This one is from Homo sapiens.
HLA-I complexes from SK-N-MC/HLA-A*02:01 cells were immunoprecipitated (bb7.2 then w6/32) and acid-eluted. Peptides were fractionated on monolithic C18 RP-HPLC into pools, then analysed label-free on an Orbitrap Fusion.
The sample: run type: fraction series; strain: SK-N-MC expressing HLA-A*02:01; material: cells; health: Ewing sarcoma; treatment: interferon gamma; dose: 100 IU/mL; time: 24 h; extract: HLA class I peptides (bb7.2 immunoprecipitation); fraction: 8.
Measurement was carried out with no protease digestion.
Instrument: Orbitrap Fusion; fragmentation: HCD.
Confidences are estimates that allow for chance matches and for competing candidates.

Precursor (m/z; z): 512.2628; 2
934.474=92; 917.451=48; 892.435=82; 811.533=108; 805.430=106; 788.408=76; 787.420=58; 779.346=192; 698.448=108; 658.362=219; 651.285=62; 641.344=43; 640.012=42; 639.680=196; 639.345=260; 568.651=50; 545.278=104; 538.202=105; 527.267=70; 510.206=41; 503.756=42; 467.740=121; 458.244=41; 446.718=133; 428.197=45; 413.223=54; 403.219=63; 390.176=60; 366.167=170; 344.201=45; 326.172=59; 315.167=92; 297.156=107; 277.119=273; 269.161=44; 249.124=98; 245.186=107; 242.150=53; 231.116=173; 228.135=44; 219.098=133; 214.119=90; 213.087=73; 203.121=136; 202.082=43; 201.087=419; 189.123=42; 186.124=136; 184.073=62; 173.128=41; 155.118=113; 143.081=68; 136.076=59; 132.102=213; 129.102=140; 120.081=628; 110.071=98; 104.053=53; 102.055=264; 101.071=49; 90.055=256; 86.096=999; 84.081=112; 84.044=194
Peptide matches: {"VMINSIFEA": "firm, 99%"}
Modified residues: none | Theoretical neutral mass: 1022.5107 Da | Precursor error: +0.4 ppm | Matched intensity: 61% | Cleavages seen: 7 of 8 | Species: Homo sapiens
Peak identities: 90.055: y1, 219.098: y2, 366.167: y3, 231.116: b2, 344.201: b3, 458.244: b4, 545.278: b5, 658.362: b6, 805.430: b7, 934.474: b8, 201.087: y2-H2O, 527.267: b5-H2O, 787.420: b7-H2O, 788.408: b7-NH3, 917.451: b8-NH3, 203.121: a2, 503.756: precursor-NH3(2+), 184.073: internal NS-H2O, 202.082: internal NS, 228.135: internal IN, 249.124: internal FE-CO, 277.119: internal FE, 297.156: internal INS-H2O, 315.167: internal INS, 84.044: immonium E-H2O, 86.096: immonium L/I, 102.055: immonium E, 104.053: immonium M, 120.081: immonium F